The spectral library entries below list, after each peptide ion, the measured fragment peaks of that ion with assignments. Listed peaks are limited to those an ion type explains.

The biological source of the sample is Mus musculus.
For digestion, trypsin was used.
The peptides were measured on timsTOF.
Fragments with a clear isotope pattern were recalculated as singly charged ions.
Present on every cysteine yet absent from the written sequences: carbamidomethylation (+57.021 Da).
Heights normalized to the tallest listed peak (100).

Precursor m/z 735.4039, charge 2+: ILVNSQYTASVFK
(227.18 100) = b2
(199.18 89) = a2
(1144.56 45) = y10
(120.08 40) = immonium F
(129.10 38) = y1-H2O
(136.08 36) = immonium Y
(1243.63 32) = y11
(147.11 27) = y1
(1030.52 26) = y9
(815.43 23) = y7
(294.18 18) = y2
(130.09 17) = y1-NH3
(185.16 17) = LV-CO internal
(652.37 17) = y6
(480.28 13) = y4
(214.12 12) = VN internal
(551.32 10) = y5
(943.48 9) = y8
(213.16 9) = LV internal
(216.10 7) = SQ internal
Match confidence: 99%

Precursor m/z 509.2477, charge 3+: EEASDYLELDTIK
(136.08 100) = immonium Y
(718.40 58) = y6
(589.36 36) = y5
(147.11 31) = y1
(312.12 29) = b3-H2O
(129.10 28) = y1-H2O
(215.14 20) = TI internal
(476.27 19) = y4
(130.09 15) = y1-NH3
(197.13 14) = TI-H2O internal
(361.24 14) = y3
(260.20 14) = y2
(243.13 12) = LE internal
(514.18 12) = b5-H2O
(241.08 12) = b2-H2O
(831.48 11) = y7
(256.09 11) = ASD-H2O internal
(330.17 11) = LDT internal
(187.14 10) = TI-CO internal
(274.10 10) = ASD internal
(312.15 9) = LDT-H2O internal
(259.09 9) = b2
(459.21 9) = ELDT internal
(700.38 9) = y6-H2O
(532.19 7) = b5
(677.24 7) = b6-H2O
(695.25 6) = b6
Match confidence: 99%